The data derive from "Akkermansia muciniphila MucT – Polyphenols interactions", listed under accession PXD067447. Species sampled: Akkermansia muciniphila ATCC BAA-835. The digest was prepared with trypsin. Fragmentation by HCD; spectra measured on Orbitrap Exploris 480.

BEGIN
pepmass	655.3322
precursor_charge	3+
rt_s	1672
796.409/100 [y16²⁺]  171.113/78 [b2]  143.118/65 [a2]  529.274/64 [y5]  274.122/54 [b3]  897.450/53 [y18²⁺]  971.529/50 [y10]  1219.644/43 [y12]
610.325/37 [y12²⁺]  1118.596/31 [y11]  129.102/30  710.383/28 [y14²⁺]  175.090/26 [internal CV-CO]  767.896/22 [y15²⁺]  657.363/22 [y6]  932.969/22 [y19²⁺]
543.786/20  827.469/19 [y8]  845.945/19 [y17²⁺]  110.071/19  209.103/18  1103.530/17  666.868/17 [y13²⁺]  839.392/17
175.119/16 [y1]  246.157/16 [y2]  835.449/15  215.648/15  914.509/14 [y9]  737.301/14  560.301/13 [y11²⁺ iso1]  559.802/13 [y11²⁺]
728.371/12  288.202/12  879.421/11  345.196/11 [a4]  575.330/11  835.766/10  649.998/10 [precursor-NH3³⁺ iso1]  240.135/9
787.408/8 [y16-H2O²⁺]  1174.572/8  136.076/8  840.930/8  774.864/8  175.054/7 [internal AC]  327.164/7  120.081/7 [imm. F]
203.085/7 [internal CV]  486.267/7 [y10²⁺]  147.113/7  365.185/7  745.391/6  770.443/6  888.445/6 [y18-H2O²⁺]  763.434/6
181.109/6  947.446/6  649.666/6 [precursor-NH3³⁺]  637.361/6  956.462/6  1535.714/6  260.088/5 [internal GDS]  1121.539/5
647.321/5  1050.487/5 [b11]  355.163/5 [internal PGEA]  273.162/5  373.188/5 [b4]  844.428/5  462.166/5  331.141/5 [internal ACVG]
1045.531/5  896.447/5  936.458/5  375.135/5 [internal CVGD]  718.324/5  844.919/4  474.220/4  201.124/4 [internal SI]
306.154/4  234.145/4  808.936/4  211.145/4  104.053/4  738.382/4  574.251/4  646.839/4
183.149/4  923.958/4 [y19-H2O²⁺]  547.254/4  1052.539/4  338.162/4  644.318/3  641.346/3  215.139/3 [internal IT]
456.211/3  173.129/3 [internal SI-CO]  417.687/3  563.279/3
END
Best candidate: VACVGDSITFGSGLKPGEAR
Match confidence: 0.90
Molecular formula: C84H138N24O28S
Monoisotopic mass: 1962.9833 Da
Error: -4.3 ppm
Protein: Lipolytic protein G-D-S-L family (Amuc_0455, B2UNI1)
Protein positions: 27-46
Species: Akkermansia muciniphila
Probable co-eluting peptide: HAFSMYPIMSK, charge 2, m/z 656.32; its peaks: y1 147.113, b2 209.103, y2 234.145, y3 365.185, y6 738.382, b8 947.446, y8 956.462, y9 1103.530, y10 1174.572